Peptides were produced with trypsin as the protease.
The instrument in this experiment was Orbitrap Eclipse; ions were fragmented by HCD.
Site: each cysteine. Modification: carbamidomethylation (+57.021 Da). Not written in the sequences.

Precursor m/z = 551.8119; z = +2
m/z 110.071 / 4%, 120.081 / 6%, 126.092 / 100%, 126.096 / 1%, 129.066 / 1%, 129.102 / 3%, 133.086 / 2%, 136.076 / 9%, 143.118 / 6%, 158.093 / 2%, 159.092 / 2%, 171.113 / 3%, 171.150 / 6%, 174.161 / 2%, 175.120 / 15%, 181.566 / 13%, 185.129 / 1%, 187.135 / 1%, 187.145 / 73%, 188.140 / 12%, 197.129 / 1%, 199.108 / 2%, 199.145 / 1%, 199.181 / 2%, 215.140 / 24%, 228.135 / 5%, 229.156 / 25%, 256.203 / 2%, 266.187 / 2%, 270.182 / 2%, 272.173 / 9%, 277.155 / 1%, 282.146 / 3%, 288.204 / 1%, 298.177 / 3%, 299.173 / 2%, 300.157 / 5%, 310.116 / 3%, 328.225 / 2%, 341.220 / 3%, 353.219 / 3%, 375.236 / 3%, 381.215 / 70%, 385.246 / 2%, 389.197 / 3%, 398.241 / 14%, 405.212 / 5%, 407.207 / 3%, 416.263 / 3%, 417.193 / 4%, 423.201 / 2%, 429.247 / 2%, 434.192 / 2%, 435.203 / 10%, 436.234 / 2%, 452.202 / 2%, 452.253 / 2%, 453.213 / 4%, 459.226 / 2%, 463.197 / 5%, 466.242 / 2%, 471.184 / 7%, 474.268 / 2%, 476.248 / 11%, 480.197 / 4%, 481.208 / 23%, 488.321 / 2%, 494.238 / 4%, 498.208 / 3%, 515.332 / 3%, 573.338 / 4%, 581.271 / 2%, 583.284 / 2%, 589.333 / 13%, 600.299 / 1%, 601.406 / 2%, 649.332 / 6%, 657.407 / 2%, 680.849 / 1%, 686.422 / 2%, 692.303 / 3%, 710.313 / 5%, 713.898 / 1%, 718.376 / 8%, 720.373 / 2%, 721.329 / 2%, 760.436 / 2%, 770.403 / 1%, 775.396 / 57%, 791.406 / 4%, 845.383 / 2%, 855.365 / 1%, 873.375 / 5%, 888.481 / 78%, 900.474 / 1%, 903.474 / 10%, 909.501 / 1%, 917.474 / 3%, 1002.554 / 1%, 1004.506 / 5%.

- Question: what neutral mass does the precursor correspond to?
  From (m/z − 1.00728) × 2 we get 1101.609 Da.

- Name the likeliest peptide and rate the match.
  TIIGEIATER
Conf.: 99%

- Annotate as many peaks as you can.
  888.481 y8 | 187.145 a2 | 775.396 y7 | 215.140 b2 | 175.120 y1 | 589.333 y5 | 476.248 y4 | 718.376 y6 | 300.157 internal IGE | 405.212 y3 | 282.146 internal IGE-H2O | 328.225 b3 | 436.234 y8-NH3++ | 385.246 b4 | 158.093 y1-NH3 | 459.226 y4-NH3 | 197.129 b2-H2O
Further peaks fit a co-eluting peptide: GHDLASEYPL, charge 2, m/z 551.27; its peaks: 229.156 y2 | 310.116 b3 | 423.201 b4 | 494.238 b5 | 581.271 b6 | 710.313 b7 | 873.375 b8